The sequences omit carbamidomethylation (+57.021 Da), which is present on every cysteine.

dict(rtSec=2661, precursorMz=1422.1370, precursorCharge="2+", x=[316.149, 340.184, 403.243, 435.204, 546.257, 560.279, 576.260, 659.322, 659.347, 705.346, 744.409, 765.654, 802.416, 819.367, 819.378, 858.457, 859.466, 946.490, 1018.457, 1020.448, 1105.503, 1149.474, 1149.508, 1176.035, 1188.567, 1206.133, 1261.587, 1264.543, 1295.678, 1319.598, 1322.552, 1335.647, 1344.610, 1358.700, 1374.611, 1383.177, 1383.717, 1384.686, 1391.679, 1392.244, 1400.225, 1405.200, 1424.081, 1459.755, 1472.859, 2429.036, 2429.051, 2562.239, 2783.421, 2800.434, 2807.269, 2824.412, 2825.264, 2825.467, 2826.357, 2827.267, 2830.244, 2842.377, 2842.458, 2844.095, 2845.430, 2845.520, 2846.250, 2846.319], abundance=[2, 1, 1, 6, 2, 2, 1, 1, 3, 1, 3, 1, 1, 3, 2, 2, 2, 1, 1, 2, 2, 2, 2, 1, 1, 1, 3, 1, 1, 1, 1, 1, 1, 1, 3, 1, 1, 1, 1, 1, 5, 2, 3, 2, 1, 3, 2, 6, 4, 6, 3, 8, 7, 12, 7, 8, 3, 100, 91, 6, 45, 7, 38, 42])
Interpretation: VTDVMICAGASGVSSCMGDSGGPLVCQK
Certainty: 90%
Mods: only the fixed ones; Precursor error: +5.9 ppm; Bonds covered: 11 of 27; Protein match: Chymotrypsinogen B (P00767); Position in protein: 176-203; Species: Bos taurus
What each peak is: y3 (435.20), b6 (659.35), b13 (1261.59), y6 (744.41), y24 (2429.04), b11 (1105.50), b3 (316.15), b7 (819.38), b5 (546.26), y8 iso1 (859.47), y23++ (1149.51), y8 (858.46), b10 (1018.46), y25++ (1264.54)

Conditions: Sample source (organism): Chryseobacterium nematophagum. Sample details: material: culture supernatant (secreted proteins); time: overnight culture; extract: TCA precipitation. enzyme=trypsin. These spectra were measured on timsTOF HT.